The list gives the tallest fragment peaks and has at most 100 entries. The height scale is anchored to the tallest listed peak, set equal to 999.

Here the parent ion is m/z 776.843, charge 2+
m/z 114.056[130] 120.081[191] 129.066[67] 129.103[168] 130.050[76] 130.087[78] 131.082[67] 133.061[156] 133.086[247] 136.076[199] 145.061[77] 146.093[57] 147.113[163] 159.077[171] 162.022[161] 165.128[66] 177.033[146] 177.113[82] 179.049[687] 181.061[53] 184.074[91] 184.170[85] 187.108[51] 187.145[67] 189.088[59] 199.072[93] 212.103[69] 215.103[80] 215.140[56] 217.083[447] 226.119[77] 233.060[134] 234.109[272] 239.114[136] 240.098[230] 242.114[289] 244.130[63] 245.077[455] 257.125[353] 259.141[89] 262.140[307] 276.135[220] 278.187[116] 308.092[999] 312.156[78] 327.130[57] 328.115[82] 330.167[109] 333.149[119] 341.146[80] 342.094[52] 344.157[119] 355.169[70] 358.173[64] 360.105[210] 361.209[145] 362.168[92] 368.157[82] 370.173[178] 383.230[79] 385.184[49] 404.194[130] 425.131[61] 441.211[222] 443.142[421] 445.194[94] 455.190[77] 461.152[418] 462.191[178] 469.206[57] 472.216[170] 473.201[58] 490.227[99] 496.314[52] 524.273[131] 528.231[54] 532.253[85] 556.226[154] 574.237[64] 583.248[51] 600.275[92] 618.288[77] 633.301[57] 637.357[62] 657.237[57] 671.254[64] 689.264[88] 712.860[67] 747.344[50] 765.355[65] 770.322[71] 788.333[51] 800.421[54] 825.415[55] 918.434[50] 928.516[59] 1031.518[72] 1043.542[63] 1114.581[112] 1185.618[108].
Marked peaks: 245.08 = b2, 217.08 = a2, 443.14 = b4-H2O, 461.15 = b4, 234.11 = y3, 360.11 = b3, 120.08 = imm(F), 472.22 = y5-H2O, 133.06 = y2, 556.23 = b5-H2O, 404.19 = int FQQ, 344.16 = y4-H2O, 330.17 = int DTI, 490.23 = y5, 445.19 = int DTID, 362.17 = y4, 600.28 = y6-H2O, 689.26 = b6, 532.25 = int FQQQ, 312.16 = int DTI-H2O, 618.29 = y6, 770.32 = b7-H2O, 765.36 = y7, 671.25 = b6-H2O, 358.17 = int QQT, 574.24 = b5, 473.20 = y5-NH3, 342.09 = b3-H2O, 788.33 = b7, 747.34 = y7-H2O, 385.18 = int QQQ
Assignment: DEDTIDVFQQQTGG [confident]
Modified residues: none
Backbone bonds with an ion: 11 of 13
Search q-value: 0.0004
Precursor neutral mass: 1551.671 Da
Order not shown by the fragments: D1-E2

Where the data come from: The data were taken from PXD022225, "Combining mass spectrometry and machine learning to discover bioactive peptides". The specimen is from Mus musculus. The peptides were analyzed without enzymatic digestion. Fragmentation method: HCD.